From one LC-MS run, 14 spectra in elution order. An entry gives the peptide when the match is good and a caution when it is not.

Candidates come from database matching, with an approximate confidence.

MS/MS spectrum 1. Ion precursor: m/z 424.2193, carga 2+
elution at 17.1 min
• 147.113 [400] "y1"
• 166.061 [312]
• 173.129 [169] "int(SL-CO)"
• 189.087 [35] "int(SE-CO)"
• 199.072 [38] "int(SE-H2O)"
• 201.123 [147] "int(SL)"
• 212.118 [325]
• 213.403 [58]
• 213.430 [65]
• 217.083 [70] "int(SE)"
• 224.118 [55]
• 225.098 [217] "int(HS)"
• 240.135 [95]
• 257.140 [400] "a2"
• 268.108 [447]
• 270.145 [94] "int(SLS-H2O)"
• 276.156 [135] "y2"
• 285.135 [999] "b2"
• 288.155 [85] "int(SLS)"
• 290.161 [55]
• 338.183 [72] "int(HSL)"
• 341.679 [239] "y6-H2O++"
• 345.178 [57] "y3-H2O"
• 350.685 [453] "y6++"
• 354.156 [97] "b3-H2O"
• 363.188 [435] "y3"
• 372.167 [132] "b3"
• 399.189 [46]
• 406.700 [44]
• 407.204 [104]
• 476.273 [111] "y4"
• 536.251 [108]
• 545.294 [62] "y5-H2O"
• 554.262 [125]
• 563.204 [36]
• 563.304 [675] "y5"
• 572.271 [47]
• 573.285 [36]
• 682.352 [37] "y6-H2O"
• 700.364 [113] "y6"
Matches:
1. FHSLSEK | 0.99
PTMs: none | Theoretical neutral mass: 846.4236 Da | Share of listed intensity explained: 73% | Precursor neutral mass: 846.424 Da

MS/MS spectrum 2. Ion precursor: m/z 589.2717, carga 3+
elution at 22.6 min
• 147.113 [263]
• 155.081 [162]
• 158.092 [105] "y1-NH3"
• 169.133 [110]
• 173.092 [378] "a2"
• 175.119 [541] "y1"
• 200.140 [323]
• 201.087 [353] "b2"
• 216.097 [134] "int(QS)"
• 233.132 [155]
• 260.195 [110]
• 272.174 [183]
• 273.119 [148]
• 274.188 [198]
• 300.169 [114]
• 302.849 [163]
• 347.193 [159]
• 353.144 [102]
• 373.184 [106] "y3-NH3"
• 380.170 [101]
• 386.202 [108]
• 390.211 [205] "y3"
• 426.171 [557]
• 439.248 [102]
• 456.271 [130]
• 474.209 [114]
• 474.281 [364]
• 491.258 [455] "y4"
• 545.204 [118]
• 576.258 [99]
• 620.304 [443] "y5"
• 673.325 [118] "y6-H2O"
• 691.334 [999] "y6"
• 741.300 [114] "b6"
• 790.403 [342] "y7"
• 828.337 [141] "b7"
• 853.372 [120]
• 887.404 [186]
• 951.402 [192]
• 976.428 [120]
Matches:
1. AEQM(+15.99)HQSFVAETSQR with an M+1 precursor | 0.98
PTMs: oxidation on M4 | Theoretical neutral mass: 1763.7897 Da | Share of listed intensity explained: 50% | Precursor neutral mass: 1764.793 Da (M+1 peak)

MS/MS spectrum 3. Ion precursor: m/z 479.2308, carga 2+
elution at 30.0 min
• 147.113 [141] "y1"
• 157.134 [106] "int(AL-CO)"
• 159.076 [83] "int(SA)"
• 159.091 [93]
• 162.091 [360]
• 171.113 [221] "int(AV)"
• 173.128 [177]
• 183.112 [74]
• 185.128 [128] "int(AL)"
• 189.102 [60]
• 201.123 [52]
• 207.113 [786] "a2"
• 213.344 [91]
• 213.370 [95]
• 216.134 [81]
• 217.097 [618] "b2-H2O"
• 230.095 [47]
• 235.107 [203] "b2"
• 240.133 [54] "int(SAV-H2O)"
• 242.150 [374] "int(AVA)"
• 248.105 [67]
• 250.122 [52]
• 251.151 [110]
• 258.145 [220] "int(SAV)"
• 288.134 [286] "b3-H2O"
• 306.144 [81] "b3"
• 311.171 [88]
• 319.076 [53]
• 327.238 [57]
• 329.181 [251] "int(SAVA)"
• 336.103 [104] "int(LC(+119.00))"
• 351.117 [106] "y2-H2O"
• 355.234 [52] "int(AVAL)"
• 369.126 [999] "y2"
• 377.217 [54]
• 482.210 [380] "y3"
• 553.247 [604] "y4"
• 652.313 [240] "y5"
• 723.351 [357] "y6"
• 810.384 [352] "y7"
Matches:
1. FSAVALC(+119.00)K | 0.90
PTMs: cysteinylation on C7 | Theoretical neutral mass: 956.4460 Da | Share of listed intensity explained: 81% | Precursor neutral mass: 956.447 Da

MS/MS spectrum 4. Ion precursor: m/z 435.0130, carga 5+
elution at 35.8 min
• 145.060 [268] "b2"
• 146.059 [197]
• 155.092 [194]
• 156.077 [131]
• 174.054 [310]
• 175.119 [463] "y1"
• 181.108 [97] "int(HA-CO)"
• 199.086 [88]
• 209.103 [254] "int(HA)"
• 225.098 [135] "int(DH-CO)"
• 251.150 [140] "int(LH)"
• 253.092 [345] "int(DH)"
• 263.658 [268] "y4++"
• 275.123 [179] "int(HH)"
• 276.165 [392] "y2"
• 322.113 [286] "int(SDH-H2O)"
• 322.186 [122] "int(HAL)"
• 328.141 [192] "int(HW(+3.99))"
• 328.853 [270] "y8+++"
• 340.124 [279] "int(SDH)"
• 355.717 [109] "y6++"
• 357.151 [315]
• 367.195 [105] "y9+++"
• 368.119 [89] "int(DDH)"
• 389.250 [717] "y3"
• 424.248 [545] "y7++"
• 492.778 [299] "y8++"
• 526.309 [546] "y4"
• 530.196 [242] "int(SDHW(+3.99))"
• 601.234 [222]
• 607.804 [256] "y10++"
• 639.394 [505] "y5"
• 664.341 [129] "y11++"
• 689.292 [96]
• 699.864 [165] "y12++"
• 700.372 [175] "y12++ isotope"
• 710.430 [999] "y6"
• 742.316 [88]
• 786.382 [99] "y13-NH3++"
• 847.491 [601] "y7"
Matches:
1. SGVSDHW(+3.99)ALDDHHALHLTR | 0.80
Precursor neutral mass: 2170.029 Da

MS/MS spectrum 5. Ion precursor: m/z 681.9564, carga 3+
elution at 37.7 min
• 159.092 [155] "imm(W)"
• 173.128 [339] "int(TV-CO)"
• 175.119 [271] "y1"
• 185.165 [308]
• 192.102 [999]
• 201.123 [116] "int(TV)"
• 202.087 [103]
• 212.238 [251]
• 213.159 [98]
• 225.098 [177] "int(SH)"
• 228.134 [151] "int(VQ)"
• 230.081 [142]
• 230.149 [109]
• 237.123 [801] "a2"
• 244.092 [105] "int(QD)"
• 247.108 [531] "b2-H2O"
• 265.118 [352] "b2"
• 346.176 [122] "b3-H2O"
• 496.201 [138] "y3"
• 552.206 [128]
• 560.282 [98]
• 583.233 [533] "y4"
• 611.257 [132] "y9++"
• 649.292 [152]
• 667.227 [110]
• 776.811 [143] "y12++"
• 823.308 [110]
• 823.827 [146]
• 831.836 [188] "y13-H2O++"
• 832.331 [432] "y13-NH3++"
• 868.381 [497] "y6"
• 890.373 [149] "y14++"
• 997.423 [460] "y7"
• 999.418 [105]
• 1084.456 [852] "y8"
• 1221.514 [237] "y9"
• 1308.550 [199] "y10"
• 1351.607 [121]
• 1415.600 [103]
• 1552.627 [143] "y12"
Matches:
1. YTVQDESHSEWVSC(+119.00)VR | 0.90
PTMs: cysteinylation on C14 | Theoretical neutral mass: 2042.8462 Da | Share of listed intensity explained: 70% | Precursor neutral mass: 2042.847 Da

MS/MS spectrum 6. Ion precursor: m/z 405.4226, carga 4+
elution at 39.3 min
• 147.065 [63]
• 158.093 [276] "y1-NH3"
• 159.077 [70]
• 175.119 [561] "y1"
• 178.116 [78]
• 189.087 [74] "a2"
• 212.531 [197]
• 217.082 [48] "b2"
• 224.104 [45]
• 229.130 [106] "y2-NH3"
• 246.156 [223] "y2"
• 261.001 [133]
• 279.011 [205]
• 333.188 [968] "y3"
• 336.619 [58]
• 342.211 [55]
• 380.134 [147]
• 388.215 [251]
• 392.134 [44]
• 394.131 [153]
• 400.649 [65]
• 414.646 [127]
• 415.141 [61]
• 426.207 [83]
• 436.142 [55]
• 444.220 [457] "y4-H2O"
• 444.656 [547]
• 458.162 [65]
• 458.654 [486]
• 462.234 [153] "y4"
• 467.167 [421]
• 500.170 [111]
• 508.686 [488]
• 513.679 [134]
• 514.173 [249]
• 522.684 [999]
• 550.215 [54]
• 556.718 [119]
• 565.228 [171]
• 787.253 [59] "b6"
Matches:
1. SEQEFQEQLESAR and a calcium ion in place of two protons (+37.947 Da), position not fixed by the fragments | 0.90
Precursor neutral mass: 1617.661 Da

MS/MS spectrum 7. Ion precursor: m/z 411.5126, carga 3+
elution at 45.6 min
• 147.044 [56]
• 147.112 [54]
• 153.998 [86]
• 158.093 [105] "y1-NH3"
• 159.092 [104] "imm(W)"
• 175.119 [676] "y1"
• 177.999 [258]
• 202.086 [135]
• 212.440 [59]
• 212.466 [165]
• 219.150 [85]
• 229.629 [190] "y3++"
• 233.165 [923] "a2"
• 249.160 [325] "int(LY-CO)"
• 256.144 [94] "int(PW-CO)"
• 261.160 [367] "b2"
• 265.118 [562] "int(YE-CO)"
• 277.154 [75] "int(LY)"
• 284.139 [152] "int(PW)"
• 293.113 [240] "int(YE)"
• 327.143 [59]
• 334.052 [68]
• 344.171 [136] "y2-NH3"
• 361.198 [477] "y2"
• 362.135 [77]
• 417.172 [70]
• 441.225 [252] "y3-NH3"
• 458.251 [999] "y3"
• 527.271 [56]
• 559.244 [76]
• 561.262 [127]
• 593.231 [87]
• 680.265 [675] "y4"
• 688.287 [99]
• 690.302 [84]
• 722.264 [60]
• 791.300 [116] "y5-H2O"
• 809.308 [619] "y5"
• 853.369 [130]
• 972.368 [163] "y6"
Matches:
1. FLYEC(+119.00)PWR | 0.90
PTMs: cysteinylation on C5 | Theoretical neutral mass: 1231.5154 Da | Share of listed intensity explained: 79% | Precursor neutral mass: 1231.516 Da

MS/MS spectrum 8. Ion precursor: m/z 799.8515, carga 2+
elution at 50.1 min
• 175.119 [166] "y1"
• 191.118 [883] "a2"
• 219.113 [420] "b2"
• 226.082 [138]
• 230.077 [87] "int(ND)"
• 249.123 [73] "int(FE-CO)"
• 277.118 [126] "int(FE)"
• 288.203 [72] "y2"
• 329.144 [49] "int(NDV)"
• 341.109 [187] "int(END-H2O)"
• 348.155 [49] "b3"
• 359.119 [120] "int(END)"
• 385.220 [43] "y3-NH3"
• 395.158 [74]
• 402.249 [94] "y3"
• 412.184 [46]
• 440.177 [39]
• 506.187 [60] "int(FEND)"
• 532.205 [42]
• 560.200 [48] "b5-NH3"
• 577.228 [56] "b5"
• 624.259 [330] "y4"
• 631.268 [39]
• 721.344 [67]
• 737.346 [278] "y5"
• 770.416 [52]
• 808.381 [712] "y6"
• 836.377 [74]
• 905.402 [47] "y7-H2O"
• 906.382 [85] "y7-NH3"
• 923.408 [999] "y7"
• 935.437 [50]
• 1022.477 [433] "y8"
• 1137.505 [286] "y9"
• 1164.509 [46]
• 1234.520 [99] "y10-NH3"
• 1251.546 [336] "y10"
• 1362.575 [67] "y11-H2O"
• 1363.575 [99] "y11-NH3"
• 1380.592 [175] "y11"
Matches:
1. AFENDVDALC(+119.00)NLR | 0.90
PTMs: cysteinylation on C10 | Theoretical neutral mass: 1597.6865 Da | Share of listed intensity explained: 91% | Precursor neutral mass: 1597.688 Da

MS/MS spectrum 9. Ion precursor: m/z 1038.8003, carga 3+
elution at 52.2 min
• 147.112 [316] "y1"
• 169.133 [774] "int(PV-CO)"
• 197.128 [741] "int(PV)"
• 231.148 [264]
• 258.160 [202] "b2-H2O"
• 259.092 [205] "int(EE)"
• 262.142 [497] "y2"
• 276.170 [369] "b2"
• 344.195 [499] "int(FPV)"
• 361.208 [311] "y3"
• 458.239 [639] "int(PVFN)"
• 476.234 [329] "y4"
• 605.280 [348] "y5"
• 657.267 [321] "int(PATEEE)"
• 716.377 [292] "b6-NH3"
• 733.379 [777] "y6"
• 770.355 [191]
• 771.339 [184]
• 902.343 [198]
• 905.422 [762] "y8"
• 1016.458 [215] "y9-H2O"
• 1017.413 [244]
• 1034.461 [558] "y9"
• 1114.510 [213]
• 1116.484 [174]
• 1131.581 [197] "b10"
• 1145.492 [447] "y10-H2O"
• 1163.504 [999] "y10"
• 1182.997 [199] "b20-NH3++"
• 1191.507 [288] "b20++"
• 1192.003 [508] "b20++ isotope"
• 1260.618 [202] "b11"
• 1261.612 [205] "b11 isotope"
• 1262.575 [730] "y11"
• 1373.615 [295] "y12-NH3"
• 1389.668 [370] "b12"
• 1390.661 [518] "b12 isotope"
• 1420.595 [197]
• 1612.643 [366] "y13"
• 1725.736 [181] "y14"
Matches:
1. KFPVFNPATEEELC(+119.00)QVEEGDKEDVDK | 0.90
PTMs: cysteinylation on C14 | Theoretical neutral mass: 3113.3845 Da | Share of listed intensity explained: 89% | Precursor neutral mass: 3113.379 Da

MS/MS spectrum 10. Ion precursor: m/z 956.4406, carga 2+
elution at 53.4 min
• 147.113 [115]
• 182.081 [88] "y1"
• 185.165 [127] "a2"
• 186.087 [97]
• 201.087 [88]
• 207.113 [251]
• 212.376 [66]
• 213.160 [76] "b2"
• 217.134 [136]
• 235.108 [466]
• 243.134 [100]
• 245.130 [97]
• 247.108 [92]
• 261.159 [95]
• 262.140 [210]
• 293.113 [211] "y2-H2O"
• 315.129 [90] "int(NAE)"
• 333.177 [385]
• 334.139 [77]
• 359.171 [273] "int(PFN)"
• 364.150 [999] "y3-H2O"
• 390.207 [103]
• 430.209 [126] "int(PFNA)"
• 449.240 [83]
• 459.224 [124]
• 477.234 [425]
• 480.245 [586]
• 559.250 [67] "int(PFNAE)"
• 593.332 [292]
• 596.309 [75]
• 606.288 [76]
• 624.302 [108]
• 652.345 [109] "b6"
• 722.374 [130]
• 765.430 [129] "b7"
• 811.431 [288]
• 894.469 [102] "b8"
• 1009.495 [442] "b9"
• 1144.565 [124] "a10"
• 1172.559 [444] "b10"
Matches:
1. VLQSSHLEDYPFNAEY | 0.90
PTMs: none | Theoretical neutral mass: 1910.8687 Da | Share of listed intensity explained: 43% | Precursor neutral mass: 1910.867 Da

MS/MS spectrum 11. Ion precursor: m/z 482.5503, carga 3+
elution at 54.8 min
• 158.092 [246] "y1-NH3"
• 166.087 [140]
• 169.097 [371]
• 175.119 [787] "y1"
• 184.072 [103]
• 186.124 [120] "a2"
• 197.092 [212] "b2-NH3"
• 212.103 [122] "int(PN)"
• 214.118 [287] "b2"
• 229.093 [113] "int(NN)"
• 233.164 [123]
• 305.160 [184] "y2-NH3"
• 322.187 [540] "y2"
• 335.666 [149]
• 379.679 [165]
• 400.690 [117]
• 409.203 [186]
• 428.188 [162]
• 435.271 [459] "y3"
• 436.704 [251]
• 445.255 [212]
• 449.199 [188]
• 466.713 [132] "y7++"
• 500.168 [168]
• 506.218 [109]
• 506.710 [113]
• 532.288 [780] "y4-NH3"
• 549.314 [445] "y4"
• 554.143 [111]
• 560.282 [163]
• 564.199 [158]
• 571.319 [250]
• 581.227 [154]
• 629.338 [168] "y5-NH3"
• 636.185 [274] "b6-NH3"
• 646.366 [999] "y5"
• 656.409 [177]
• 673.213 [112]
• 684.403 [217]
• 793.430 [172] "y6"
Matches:
1. VNNADDFPNLFR with an aluminium ion in place of three protons (+23.958 Da) (unlocalised) | 0.90
Precursor neutral mass: 1444.629 Da

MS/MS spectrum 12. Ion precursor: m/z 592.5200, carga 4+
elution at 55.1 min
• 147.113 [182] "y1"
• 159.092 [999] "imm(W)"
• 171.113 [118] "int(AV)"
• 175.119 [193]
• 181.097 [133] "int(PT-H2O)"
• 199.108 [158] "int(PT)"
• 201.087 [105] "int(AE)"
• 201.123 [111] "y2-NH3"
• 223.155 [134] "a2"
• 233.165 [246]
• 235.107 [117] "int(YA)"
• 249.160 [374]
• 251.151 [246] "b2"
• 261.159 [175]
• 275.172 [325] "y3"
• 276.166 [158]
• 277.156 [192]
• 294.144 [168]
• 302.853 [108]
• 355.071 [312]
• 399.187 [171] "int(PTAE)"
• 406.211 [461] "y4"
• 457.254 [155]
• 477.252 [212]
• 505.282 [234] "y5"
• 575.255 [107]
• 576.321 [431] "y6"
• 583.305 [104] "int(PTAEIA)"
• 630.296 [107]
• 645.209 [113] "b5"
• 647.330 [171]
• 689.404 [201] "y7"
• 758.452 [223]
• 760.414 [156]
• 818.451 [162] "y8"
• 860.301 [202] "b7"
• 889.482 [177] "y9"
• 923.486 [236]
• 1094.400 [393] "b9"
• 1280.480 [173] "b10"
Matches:
1. HLC(+119.00)GDTNYAWPTAEIAVMGAK | 0.85
PTMs: cysteinylation on C3 | Theoretical neutral mass: 2366.0494 Da | Share of listed intensity explained: 62% | Precursor neutral mass: 2366.051 Da

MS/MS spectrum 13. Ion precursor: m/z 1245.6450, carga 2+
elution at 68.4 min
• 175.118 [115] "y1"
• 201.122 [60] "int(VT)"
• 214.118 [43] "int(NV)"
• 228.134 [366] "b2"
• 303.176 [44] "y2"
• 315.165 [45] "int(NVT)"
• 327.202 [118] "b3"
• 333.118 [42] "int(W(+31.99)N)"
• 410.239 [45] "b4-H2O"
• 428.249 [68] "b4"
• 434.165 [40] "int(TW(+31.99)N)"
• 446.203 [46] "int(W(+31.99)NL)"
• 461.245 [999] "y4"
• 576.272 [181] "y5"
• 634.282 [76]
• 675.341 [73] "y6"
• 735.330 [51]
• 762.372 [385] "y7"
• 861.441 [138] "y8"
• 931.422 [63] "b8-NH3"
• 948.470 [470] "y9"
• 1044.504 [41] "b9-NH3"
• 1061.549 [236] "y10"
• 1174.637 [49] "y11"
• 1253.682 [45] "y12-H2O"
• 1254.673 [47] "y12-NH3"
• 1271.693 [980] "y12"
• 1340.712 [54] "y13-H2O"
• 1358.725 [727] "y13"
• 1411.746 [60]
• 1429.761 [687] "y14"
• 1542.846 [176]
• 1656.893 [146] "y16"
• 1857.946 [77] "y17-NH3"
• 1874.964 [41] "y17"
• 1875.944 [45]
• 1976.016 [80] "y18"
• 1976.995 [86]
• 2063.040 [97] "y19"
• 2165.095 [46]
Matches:
1. LNVTSTW(+31.99)NLASPLLSVSVDGTQR | 0.90
PTMs: dioxidation on W7 | Theoretical neutral mass: 2489.2762 Da | Share of listed intensity explained: 92% | Precursor neutral mass: 2489.275 Da

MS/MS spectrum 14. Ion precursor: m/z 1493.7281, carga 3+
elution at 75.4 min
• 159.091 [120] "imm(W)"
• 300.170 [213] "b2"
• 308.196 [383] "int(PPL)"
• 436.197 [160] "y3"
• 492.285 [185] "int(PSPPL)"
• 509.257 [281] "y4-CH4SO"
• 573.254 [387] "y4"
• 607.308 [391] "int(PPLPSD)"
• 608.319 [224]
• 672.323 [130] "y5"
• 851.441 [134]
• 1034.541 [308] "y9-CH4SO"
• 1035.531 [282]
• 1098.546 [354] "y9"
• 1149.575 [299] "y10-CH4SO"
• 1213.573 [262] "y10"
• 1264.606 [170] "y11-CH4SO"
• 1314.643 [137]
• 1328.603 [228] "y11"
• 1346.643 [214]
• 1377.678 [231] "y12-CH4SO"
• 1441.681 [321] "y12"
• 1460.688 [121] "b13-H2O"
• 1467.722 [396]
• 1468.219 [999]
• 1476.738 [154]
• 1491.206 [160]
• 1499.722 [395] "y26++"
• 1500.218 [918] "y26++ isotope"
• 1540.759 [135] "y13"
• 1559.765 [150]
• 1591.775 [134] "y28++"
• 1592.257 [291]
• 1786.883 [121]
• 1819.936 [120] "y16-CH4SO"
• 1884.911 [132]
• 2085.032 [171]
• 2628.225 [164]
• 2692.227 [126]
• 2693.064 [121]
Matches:
1. LWESMSTQAFLPSPPLPSDMLTYTELVLDDQGQLVHM(+15.99)NR with an M+3 precursor | 0.90
PTMs: oxidation on M37 | Theoretical neutral mass: 4475.1487 Da | Share of listed intensity explained: 61% | Precursor neutral mass: 4478.162 Da (M+3 peak)

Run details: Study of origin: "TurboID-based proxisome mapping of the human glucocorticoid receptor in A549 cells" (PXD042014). The sample material stems from Homo sapiens. Recorded for this sample: strain: A549; material: cells; extract: streptavidin pull-down of biotinylated proteins. Protein digestion was performed with trypsin. The peptide ions were fragmented by HCD; the mass spectrometer was Q Exactive HF.